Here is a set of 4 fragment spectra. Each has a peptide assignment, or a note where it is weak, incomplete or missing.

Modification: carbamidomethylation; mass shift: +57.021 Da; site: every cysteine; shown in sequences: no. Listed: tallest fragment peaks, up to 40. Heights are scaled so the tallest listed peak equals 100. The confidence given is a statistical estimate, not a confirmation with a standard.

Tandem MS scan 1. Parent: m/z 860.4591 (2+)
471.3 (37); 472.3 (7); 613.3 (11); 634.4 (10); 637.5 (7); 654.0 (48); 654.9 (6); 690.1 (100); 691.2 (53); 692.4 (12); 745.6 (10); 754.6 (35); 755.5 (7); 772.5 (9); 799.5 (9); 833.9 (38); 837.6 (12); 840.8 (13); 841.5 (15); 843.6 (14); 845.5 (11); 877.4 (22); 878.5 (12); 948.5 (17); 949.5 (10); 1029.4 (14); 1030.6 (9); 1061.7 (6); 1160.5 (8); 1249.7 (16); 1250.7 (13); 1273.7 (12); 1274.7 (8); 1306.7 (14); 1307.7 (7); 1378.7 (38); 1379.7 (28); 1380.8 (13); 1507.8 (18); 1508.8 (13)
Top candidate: no confident match

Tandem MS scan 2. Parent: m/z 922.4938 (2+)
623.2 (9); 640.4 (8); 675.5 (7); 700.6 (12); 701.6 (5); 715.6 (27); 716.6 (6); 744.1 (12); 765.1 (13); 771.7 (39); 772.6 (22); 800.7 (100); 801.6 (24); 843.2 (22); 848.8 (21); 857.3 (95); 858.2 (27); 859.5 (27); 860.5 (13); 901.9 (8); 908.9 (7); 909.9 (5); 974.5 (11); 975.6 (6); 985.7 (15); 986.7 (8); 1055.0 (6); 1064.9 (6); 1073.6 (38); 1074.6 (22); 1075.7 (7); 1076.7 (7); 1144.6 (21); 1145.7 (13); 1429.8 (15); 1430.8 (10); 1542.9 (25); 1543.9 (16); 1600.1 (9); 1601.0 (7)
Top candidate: LAPDYDALDVANK[+43.0058]IGII 90%
Chemical formula: C83H134N20O27 | Calculated monoisotopic mass: 1842.9727 Da | Precursor error: +0.2 ppm | Bonds covered: 8 of 16
Ion assignments:
| m/z | ion |
|---|---|
| 700.6 | y6 |
| 771.7 | y7 |
| 985.7 | y9 |
| 675.5 | b6 |
| 859.5 | b8 |
| 974.5 | b9 |
| 1073.6 | b10 |
| 1144.6 | b11 |
| 1429.8 | b13 |
| 1542.9 | b14 |
| 800.7 | b15^2 |
| 715.6 | b13^2 or y13-18^2 |
| 857.3 | b16^2 or y16-18^2 |
| 701.6 | y6 M+1 |
| 772.6 | y7 M+1 |
| 860.5 | b8 M+1 |
| 975.6 | b9 M+1 |
| 986.7 | y9 M+1 |
| 1074.6 | b10 M+1 |
| 1145.7 | b11 M+1 |
| 1543.9 | b14 M+1 |

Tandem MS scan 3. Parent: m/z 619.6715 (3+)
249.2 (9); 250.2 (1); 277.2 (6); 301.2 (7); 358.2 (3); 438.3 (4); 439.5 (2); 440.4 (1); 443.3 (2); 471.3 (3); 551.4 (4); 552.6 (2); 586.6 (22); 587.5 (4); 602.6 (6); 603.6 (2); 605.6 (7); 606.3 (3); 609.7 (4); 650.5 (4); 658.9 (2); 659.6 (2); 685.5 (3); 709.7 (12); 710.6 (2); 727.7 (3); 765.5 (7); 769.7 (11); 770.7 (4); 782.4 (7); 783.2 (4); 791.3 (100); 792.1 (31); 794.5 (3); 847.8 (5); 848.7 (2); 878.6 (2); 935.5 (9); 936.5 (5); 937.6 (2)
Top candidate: not identified

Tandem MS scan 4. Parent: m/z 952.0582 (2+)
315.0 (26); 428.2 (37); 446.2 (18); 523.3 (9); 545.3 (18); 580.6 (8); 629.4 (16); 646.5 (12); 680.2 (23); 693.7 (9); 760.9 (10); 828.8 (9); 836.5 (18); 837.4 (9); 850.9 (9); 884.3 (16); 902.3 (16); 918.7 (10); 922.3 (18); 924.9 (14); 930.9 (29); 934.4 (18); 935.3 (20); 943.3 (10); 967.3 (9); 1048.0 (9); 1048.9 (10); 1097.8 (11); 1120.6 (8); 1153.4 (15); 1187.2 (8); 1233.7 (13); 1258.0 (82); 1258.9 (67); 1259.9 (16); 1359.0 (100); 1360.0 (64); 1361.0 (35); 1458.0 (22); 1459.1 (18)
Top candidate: [+43.0058]-GMTLVTPLQLLLFASKK 75%; another sequence or form 25%
Ion assignments:
| m/z | ion |
|---|---|
| 580.6 | y5 |
| 693.7 | y6 |
| 1048.0 | y9 |
| 1258.0 | y11 |
| 1359.0 | y12 |
| 680.2 | y12^2 |
| 1458.0 | y13 |
| 836.5 | y15^2 |
| 902.3 | y16^2 |
| 446.2 | b4 |
| 545.3 | b5 |
| 646.5 | b6 |
| 1097.8 | b10 |
| 315.0 | b3-18 |
| 428.2 | b4-18 |
| 629.4 | y11^2 or b6-17 |
| 943.3 | precursor-18^2 |
| 1258.9 | y11 M+1 |
| 1360.0 | y12 M+1 |
| 1459.1 | y13 M+1 |

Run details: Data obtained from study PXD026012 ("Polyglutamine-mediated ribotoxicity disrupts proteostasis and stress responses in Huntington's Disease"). Species listed for the study: Homo sapiens and Mus musculus. Polysome or detergent-resistant aggregate proteins precipitated with methanol-chloroform, reduced, alkylated and trypsin digested in urea. Peptides were separated by nanoLC on a C18 EASY-Spray column and analysed by data-dependent MS/MS on a Q Exactive Plus or Orbitrap Elite. For digestion, trypsin was used. Fragments were measured at unit resolution, so match them within 0.5 m/z.